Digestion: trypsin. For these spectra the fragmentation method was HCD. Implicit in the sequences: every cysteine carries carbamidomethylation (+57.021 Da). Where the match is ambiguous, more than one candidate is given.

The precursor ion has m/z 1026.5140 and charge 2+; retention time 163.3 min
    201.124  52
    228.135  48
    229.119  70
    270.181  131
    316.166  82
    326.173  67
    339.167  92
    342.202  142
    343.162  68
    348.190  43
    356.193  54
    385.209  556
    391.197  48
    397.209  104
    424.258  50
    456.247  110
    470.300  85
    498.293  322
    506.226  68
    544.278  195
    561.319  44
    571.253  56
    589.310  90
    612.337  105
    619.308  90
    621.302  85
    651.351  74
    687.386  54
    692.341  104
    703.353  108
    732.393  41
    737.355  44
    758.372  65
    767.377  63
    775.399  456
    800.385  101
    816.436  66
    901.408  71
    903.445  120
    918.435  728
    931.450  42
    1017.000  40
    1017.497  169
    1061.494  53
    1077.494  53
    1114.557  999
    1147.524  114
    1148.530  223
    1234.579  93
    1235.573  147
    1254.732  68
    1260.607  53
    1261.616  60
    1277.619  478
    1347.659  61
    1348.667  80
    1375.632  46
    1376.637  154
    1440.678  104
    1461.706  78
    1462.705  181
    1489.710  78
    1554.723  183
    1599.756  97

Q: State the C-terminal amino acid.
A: K = lysine.

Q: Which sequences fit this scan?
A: [+43.0058]-IIDINYYPVPEACLSNK, 99%

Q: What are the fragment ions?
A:
348.190 → y3
621.302 → y5
692.341 → y6
918.435 → y8
1017.497 → y9
1114.557 → y10
1277.619 → y11
1440.678 → y12
1554.723 → y13
270.181 → b2
385.209 → b3
498.293 → b4
612.337 → b5
775.399 → b6
901.408 → y8-NH3
758.372 → b6-NH3
470.300 → a4
201.124 → int LS
228.135 → int IN
229.119 → int ID
326.173 → int VPE
342.202 → int IDI
343.162 → int DIN
391.197 → int INY
397.209 → int VPEA
456.247 → int IDIN
506.226 → int DINY
571.253 → int PEACL

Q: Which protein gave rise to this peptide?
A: Ribonucleoside-diphosphate reductase large subunit (RRM1, P23921), residues 480 to 496.

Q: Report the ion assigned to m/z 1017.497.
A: Assignment for m/z 1017.497: y9, i.e. the last 9 residues (VPEACLSNK), charge 1+.

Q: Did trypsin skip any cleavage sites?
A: Missed cleavages: none.

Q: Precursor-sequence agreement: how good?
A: The theoretical m/z is 1026.5090, which gives an error of +4.9 ppm.